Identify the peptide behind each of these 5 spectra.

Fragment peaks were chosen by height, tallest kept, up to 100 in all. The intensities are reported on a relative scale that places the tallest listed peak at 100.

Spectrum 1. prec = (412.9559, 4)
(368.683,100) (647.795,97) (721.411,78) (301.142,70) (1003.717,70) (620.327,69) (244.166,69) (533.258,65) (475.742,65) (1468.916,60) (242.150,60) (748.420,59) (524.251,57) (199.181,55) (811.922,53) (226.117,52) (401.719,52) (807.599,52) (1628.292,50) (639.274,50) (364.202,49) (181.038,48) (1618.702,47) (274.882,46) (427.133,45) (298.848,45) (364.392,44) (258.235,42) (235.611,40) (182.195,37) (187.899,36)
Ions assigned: b3 = 242.150; y8++ = 475.742; y9-H2O++ = 524.251; y9++ = 533.258; y5 = 620.327; y11-NH3++ = 639.274; y11++ = 647.795; y6 = 748.420
Peptide call: AGLINDDSDKTEKDK
Probability: 0.90
Could also be: none close

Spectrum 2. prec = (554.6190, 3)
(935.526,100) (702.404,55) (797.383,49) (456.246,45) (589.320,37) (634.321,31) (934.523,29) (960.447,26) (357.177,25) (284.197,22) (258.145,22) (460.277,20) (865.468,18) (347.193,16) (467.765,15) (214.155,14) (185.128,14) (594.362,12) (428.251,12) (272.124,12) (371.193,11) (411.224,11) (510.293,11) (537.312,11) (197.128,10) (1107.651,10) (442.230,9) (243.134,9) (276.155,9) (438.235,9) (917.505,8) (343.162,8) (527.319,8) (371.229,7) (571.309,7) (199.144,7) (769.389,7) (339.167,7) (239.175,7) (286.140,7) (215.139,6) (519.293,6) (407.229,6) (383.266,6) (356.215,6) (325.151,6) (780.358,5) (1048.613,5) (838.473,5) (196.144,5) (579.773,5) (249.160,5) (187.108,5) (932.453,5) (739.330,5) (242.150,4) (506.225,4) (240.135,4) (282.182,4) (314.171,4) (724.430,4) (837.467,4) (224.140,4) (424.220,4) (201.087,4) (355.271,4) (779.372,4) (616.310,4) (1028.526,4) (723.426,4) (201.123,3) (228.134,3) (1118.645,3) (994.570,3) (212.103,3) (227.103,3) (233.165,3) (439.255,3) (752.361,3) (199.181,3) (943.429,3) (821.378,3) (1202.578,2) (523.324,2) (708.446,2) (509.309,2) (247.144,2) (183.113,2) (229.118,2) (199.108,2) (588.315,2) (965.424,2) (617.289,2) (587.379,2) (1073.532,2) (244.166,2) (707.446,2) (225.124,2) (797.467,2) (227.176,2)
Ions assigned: y2-H2O = 258.145; y2 = 276.155; int(EIA) = 314.171; int(NLD) = 343.162; y3 = 347.193; y4 = 460.277; int(YNLD) = 506.225; b4 = 519.293; y5-H2O = 571.309; y5 = 589.320; b5-H2O = 616.310; b5-NH3 = 617.289; b5 = 634.321; y6 = 702.404; a6 = 769.389; b6-H2O = 779.372; b6-NH3 = 780.358; b6 = 797.383; y7 = 865.468; a7 = 932.453; b7-NH3 = 943.429; b7 = 960.447; y8 = 1028.526; b8 = 1073.532; b9 = 1202.578
Peptide call: KYNLDYYLEIAEK
Probability: 0.99
Could also be: none close

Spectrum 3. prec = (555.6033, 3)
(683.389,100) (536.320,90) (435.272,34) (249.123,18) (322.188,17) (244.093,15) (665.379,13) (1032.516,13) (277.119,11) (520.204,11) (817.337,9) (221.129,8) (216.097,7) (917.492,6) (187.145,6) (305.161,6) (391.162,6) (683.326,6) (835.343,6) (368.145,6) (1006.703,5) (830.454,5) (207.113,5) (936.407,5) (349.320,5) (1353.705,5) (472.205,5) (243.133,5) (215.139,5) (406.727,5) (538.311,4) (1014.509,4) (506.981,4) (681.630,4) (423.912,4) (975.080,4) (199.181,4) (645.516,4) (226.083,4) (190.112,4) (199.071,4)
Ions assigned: int(TL-CO) = 187.145; int(TL) = 215.139; int(EN-CO) = 216.097; int(EN-H2O) = 226.083; int(EL) = 243.133; int(EN) = 244.093; a2 = 249.123; b2 = 277.119; y2-NH3 = 305.161; y2 = 322.188; b3 = 391.162; y6-H2O++ = 406.727; y3 = 435.272; int(NELD) = 472.205; b4 = 520.204; y4 = 536.320; y5-H2O = 665.379; y5 = 683.389; b7-H2O = 817.337; y6 = 830.454; b7 = 835.343; y7 = 917.492; y8-H2O = 1014.509; y8 = 1032.516
Peptide call: FENELDSFFTLFR
Probability: 0.99
Could also be: none close

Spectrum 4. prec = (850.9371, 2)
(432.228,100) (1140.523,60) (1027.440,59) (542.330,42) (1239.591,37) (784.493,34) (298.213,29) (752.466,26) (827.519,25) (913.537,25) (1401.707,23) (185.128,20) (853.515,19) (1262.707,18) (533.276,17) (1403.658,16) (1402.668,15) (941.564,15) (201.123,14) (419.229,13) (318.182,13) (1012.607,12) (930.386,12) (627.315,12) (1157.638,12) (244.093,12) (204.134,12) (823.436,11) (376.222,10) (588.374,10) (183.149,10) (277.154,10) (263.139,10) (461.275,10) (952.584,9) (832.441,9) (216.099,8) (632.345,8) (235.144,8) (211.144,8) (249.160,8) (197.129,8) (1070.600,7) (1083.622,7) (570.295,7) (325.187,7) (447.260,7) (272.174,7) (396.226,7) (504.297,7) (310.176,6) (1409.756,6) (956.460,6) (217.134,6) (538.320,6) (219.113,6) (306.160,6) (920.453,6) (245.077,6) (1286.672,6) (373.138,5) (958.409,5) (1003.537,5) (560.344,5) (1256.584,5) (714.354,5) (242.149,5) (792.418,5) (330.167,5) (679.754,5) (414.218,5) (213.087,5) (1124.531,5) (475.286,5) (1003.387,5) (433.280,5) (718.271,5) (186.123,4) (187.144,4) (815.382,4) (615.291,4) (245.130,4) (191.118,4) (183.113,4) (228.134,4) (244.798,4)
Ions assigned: a2 = 272.174; y2 = 306.160; y4 = 504.297; y7 = 827.519; y8 = 941.564; y9 = 1070.600; y10 = 1157.638; y11 = 1286.672; y12 = 1401.707
Peptide call: LWDESENPLIVVMR
Probability: 0.90
Could also be: none close

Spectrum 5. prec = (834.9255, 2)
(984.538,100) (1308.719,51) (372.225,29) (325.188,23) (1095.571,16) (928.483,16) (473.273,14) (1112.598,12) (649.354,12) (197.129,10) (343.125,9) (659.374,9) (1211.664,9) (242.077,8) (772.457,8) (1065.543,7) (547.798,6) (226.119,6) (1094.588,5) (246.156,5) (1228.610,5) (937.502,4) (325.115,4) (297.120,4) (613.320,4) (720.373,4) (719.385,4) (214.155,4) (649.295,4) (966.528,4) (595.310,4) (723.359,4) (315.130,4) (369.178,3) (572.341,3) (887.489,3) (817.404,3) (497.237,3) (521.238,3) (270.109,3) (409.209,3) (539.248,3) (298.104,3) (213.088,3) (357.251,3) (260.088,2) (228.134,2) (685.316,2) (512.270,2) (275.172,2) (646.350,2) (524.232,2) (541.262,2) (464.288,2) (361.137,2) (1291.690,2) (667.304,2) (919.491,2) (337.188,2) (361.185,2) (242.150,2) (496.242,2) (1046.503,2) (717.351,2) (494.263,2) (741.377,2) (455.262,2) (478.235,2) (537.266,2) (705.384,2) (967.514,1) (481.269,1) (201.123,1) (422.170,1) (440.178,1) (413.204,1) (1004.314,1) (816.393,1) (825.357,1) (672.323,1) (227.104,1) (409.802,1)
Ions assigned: int(PV) = 197.129; int(LS) = 201.123; int(PD) = 213.088; int(QP) = 226.119; int(VQ) = 228.134; b3-H2O = 242.077; b3 = 260.088; y2 = 275.172; int(PVQ) = 325.188; b4-H2O = 343.125; b4 = 361.137; y3 = 372.225; int(PDLS) = 413.204; b5-H2O = 440.178; y4-H2O = 455.262; y4 = 473.273; int(PDLSV) = 512.270; int(PVQPD) = 537.266; b6-H2O = 539.248; y10-H2O++ = 547.798; y5 = 572.341; int(PDLSVT) = 613.320; y12-NH3++ = 646.350; y6 = 659.374; b7-H2O = 667.304; b7 = 685.316; y13++ = 705.384; y7 = 772.457; y8 = 887.489; y9-H2O = 966.528; y9-NH3 = 967.514; y9 = 984.538; y10-H2O = 1094.588; y10-NH3 = 1095.571; y10 = 1112.598; y11 = 1211.664; y12-NH3 = 1291.690; y12 = 1308.719
Peptide call: GDSTPVQPDLSVTPQK
Probability: 0.99
Could also be: none close

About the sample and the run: Sample from Saccharomyces cerevisiae. Experimental condition: material: affinity pull-down eluate. Protein cleavage by trypsin. Acquisition instrument: Orbitrap Fusion Lumos. Where isotope peaks gave a fragment's charge, it was converted to its singly charged m/z.